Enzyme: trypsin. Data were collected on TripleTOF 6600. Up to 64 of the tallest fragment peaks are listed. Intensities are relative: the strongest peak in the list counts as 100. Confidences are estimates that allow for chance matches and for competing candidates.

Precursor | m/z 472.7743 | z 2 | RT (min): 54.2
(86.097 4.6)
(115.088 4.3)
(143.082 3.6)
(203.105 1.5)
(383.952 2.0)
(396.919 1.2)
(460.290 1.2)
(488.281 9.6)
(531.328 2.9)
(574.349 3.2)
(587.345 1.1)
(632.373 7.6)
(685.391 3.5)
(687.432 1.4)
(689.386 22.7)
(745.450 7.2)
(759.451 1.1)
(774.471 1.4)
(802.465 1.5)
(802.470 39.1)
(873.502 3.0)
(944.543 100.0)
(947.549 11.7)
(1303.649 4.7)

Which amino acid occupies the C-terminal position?
Lysine (K)

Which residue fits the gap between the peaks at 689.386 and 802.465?
Taking the difference yields 113.079, in agreement with leucine or isoleucine (L/I), residue mass 113.084.

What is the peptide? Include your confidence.
- AALDNSILK (confidence 99%)

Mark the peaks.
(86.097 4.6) Imm-L/I
(115.088 4.3) a2
(143.082 3.6) b2
(203.105 1.5) none
(383.952 2.0) none
(396.919 1.2) none
(460.290 1.2) none
(488.281 9.6) none
(531.328 2.9) none
(574.349 3.2) y5
(587.345 1.1) none
(632.373 7.6) none
(685.391 3.5) none
(687.432 1.4) none
(689.386 22.7) y6
(745.450 7.2) none
(759.451 1.1) none
(774.471 1.4) none
(802.465 1.5) y7
(802.470 39.1) none
(873.502 3.0) y8
(944.543 100.0) p
(947.549 11.7) none
(1303.649 4.7) none

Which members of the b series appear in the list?
b2.

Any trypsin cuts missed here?
None present.

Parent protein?
NADH-quinone oxidoreductase subunit C/D (nuoC, C3JY83), residues 392 to 400.

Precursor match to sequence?
The m/z calculates to 472.7742, so the error is +0.2 ppm.